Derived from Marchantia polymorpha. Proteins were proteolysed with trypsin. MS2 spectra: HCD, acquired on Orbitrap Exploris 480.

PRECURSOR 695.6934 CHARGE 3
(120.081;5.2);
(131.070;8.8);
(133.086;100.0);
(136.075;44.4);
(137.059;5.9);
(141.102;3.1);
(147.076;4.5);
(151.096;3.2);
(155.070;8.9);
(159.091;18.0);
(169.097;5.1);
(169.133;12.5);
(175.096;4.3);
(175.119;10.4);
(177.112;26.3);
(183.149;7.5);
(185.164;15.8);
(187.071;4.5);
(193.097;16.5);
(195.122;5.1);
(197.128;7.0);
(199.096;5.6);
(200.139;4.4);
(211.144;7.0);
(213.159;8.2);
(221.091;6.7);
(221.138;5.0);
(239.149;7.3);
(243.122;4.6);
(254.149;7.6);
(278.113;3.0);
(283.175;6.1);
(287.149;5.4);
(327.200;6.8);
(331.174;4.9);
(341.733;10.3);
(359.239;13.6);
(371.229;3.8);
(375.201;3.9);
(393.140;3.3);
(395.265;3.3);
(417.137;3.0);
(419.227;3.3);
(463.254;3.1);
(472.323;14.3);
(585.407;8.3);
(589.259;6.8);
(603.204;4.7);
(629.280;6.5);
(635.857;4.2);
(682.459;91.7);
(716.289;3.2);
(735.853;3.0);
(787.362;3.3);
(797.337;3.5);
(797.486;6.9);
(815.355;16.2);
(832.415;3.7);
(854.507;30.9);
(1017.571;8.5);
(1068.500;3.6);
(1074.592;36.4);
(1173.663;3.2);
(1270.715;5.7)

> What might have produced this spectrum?
1. VLWDDGEPVGYGDPLIAIR: very strong, 99%

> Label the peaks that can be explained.
175.119 y1
359.239 y3
472.323 y4
585.407 y5
682.459 y6
341.733 y6(2+)
797.486 y7
854.507 y8
1017.571 y9
1074.592 y10
1173.663 y11
1270.715 y12
635.857 y12(2+)
213.159 b2
815.355 b7
1068.500 b10
797.337 b7-H2O
185.164 a2
787.362 a7
169.133 internal PV-CO
183.149 internal PL-CO
187.071 internal GE
193.097 internal GY-CO
197.128 internal PV
211.144 internal PL
221.091 internal GY
254.149 internal PVG
278.113 internal GYG
393.140 internal GYGD
395.265 internal PLIA
417.137 internal WDD
589.259 internal PVGYGD
136.075 Y immonium
159.091 W immonium

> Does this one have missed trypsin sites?
Missed cleavages: none.

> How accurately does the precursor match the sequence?
Taking 695.6932 as the calculated m/z, the error equals +0.2 ppm.